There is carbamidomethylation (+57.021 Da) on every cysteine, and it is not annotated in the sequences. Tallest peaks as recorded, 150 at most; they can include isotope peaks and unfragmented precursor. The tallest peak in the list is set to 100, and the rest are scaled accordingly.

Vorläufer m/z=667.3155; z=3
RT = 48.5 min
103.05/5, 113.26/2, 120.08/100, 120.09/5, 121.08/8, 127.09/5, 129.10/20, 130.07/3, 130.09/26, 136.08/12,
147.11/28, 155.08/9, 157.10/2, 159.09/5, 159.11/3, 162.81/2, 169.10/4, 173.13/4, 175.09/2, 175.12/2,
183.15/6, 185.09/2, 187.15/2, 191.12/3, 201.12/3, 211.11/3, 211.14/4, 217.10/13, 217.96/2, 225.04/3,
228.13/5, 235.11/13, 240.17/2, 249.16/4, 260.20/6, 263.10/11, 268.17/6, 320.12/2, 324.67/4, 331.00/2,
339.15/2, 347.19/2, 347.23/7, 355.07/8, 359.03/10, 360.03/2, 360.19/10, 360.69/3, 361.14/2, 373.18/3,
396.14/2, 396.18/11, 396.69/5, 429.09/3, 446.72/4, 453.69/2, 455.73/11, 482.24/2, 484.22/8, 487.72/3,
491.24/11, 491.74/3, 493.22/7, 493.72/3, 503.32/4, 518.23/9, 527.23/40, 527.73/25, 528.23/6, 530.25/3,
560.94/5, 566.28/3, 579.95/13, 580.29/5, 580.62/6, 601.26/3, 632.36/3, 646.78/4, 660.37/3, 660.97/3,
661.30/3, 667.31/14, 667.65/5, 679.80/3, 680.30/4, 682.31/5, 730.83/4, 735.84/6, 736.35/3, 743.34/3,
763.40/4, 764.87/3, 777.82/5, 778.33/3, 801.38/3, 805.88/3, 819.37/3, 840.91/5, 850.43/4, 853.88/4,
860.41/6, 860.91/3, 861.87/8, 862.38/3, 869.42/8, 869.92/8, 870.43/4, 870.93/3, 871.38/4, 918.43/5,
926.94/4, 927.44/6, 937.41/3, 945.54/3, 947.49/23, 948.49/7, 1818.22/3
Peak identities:
147.11	y1 +K
260.20	y2 +L
347.23	y3 +S
503.32	y5 +GV
632.36	y6 +E
763.40	y7 +M
850.43	y8 +S
947.49	y9 +P
735.84	y14²⁺
840.91	y16²⁺ +PI
560.94	y16³⁺
869.42	y17²⁺ +G
579.95	y17³⁺
926.94	y18²⁺ +D
263.10	b2 +FD
320.12	b3 +G
530.25	b5 +PI
129.10	y1-H2O
130.09	y1-NH3
860.41	y17-H2O²⁺
918.43	y18-NH3²⁺
235.11	a2
127.09	int GP-CO
155.08	int GP
157.10	int GV
173.13	int IS-CO
183.15	int PI-CO
185.09	int PS
201.12	int IS
211.14	int PI
268.17	int GPI
601.26	int PSMEGV
120.08	immonium F
121.08	immonium F iso1
580.29	y17³⁺ iso1
580.62	y17³⁺ iso2
736.35	y14²⁺ iso1
860.91	y17-H2O²⁺ iso1
869.92	y17²⁺ iso1
870.43	y17²⁺ iso2
870.93	y17²⁺ iso3
927.44	y18²⁺ iso1
948.49	y9 iso1
Likeliest peptide: FDGPIISGLDPSMEGVSLK, carrying a calcium ion in place of two protons (+37.947 Da) at an undetermined site [high, 90%]
Protein: Complement C1q subcomponent subunit B (C1QB, C0HBS7) | Neutral mass: 1998.925 Da

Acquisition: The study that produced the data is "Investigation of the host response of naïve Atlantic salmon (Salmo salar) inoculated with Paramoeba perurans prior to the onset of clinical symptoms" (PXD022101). Species sampled: Salmo salar. Sample conditions: material: blood serum. Protein digestion was performed with trypsin. Fragment spectra were generated by HCD and measured on Q Exactive.